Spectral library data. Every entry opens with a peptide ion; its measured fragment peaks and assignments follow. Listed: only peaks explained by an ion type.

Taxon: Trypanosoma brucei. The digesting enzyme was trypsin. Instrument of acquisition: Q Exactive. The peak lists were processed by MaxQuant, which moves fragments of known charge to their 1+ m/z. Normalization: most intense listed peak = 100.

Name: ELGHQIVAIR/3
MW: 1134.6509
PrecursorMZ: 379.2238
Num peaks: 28
101.07 11 imm. Q
102.06 8 a1
110.07 17 imm. H
143.12 5 LG-28 internal
157.13 17 AI-28 internal
158.09 11 y1-17
167.09 12 GH-28 internal
171.11 5 LG internal
175.12 70 y1
185.13 10 AI internal
195.09 27 GH internal
215.14 13 a2
225.12 11 b2-18
271.18 10 y2-17
288.20 23 y2
323.15 12 GHQ internal
342.21 5 y3-17
359.24 100 y3
419.20 28 b4-18
436.23 15 LGHQ internal
458.31 46 y4
547.26 72 b5-18
571.39 12 y5
660.35 21 b6-18
682.43 7 y6-17
699.45 24 y6
876.51 7 y8-17
893.53 8 y8
Reliability: very strong, 99%

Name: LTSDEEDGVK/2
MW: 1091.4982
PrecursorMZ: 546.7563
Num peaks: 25
102.06 4 imm. E
129.10 11 y1-18
130.09 7 y1-17
147.11 12 y1
161.09 4 TS-28 internal
171.08 2 TS-18 internal
187.14 49 a2
189.09 3 TS internal
197.13 8 b2-18
203.07 3 SD internal
215.14 24 b2
245.08 2 DE internal
246.18 2 y2
284.16 2 b3-18
303.20 28 y3
332.11 2 SDE internal
374.12 2 DEE internal
418.23 10 y4
658.31 3 y6-18
676.32 18 y6
791.34 18 y7
860.36 4 y8-18
878.37 100 y8
961.41 4 y9-18
979.42 41 y9
Reliability: very strong, 99%

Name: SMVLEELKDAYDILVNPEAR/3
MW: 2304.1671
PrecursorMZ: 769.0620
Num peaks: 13
136.08 69 imm. Y
175.12 29 y1
191.09 15 a2
219.08 28 b2
246.16 27 y2
315.17 18 KDA internal
318.15 21 b3
472.25 39 y4
586.29 67 y5
685.36 100 y6
798.45 64 y7
1026.55 7 y9
1394.66 49 b12
Reliability: very strong, 99%